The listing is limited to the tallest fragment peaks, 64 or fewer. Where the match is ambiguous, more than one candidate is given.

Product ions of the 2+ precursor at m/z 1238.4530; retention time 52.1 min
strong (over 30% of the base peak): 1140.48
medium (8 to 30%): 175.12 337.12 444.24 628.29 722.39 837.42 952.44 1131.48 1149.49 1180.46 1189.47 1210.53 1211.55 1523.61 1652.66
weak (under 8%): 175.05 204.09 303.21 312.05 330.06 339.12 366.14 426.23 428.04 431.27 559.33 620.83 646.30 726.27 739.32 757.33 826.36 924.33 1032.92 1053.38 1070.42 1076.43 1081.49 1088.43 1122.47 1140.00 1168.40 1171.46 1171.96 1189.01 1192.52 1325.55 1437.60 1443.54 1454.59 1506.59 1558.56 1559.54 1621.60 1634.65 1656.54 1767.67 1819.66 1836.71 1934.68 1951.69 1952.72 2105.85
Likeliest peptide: KSLDS[+79.9663]DES[+79.9663]EDEEDDYQQKR 95%
Modifications: phosphorylation on S5 and phosphorylation on S8
Formula: C92H144N26O50P2
Theoretical neutral mass: 2474.9000 Da
Matched intensity: 45%
Backbone bonds with an ion: 14 of 18
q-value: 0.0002
Measured neutral mass: 2474.891 Da
Residues whose order the peaks leave open: K1-D4, S5-D6
Peak labels:
175.12 → y1
303.21 → y2
426.23 → b4-H2O
431.27 → y3
444.24 → b4
559.33 → y4
628.29 → b6-H3PO4
722.39 → y5
726.27 → b6
757.33 → b7-H3PO4
837.42 → y6
924.33 → b8-H3PO4
952.44 → y7
1053.38 → b9-H3PO4
1081.49 → y8
1168.40 → b10-H3PO4
1189.47 → p-H3PO4++
1192.52 → y9-H2O
1210.53 → y9
1325.55 → y10
1454.59 → y11
1523.61 → y12-H3PO4
1621.60 → y12
1652.66 → y13-H3PO4
1656.54 → b14-H3PO4
1767.67 → y14-H3PO4
1934.68 → y15-H3PO4

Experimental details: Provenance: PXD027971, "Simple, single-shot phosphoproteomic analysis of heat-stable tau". Species listed for the study: Macaca mulatta and Rattus norvegicus. Experimental condition: material: dorsolateral prefrontal cortex; time: 25.3 years of age; age group: aged; extract: heat-stable fraction, TiO2 phosphopeptide enrichment. Peptides were produced with trypsin as the protease. MS/MS acquired on Q Exactive.